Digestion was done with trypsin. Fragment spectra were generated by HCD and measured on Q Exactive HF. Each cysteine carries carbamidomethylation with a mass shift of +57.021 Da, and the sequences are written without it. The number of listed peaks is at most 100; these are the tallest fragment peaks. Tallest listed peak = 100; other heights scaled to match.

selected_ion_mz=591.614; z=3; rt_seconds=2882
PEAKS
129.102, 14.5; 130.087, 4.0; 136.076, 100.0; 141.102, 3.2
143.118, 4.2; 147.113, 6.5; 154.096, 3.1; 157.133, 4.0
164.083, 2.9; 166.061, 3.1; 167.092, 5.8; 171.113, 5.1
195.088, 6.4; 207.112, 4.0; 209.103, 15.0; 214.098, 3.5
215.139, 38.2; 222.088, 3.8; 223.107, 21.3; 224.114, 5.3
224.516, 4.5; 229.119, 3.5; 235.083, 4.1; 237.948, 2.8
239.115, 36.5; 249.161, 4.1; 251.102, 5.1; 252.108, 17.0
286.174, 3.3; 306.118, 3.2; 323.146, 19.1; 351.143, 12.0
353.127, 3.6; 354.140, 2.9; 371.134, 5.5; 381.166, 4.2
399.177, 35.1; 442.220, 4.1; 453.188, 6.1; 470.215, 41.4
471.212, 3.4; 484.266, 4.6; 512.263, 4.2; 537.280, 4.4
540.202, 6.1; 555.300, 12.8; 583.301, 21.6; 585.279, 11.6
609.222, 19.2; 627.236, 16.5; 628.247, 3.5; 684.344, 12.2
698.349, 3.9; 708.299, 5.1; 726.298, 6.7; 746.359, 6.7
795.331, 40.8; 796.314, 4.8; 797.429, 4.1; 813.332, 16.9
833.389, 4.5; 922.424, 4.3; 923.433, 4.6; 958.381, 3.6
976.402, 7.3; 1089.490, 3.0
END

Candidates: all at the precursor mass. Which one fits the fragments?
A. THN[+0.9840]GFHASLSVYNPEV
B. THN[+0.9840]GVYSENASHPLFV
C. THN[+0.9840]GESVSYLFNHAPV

The answer is THN[+0.9840]GESVSYLFNHAPV, option C.

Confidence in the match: almost certain, 98%
Fragment annotation: {"Imm-Y": 136.076, "HA internal": 209.103, "y2": 215.139, "SY-28 internal": 223.107, "NH-28 internal": 224.114, "b2": 239.115, "SY internal": 251.102, "NH internal": 252.108, "y3": 286.174, "NHA internal": 323.146, "b3": 354.140, "FNH internal": 399.177, "FNHA internal": 470.215, "LFNH internal": 512.263, "y5": 537.280, "b5": 540.202, "b6-18": 609.222, "b6": 627.236, "y6": 684.344, "b7-18": 708.299, "b7": 726.298, "b8-18": 795.331, "b8-17": 796.314, "y7": 797.429, "b8": 813.332, "b9-18": 958.381, "b9": 976.402, "b10": 1089.490}